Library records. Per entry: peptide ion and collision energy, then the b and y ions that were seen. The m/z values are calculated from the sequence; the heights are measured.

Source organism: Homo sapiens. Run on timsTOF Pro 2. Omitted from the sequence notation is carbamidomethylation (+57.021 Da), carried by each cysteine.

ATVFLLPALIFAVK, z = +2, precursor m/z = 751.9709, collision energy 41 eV
317.22 : 43 <y3>
419.23 : 49 <b4>
464.29 : 48 <y4>
532.31 : 62 <b5>
577.37 : 66 <y5>
645.40 : 74 <b6>
761.49 : 62 <y7>
813.49 : 50 <b8>
858.54 : 84 <y8>
971.63 : 100 <y9>
1084.71 : 76 <y10>
1231.78 : 32 <y11>

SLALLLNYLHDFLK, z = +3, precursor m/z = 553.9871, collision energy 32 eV
272.16 : 36 <b3>
385.24 : 50 <b4>
407.27 : 68 <y3>
522.29 : 41 <y4>
525.27 : 40 <y8++>
581.82 : 60 <y9++>
638.36 : 7 <y10++>
659.35 : 36 <y5>
694.90 : 100 <y11++>
730.42 : 76 <y12++>
772.44 : 38 <y6>
935.50 : 35 <y7>
1049.54 : 38 <y8>
1162.63 : 95 <y9>
1275.71 : 33 <y10>

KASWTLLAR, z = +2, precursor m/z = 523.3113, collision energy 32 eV
359.24 : 17 <y3>
472.32 : 18 <y4>
473.25 : 13 <b4>
573.37 : 77 <y5>
574.30 : 27 <b5>
687.38 : 20 <b6>
759.45 : 37 <y6>
846.48 : 100 <y7>
871.50 : 23 <b8>
917.52 : 58 <y8>

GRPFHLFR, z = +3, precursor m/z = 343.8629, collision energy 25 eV
214.13 : 41 <b2>
286.67 : 67 <y4++>
311.18 : 39 <b3>
322.19 : 60 <y2>
408.73 : 63 <y6++>
428.23 : 42 <b7++>
435.27 : 91 <y3>
458.25 : 100 <b4>
572.33 : 56 <y4>
595.31 : 44 <b5>
719.40 : 36 <y5>
816.45 : 40 <y6>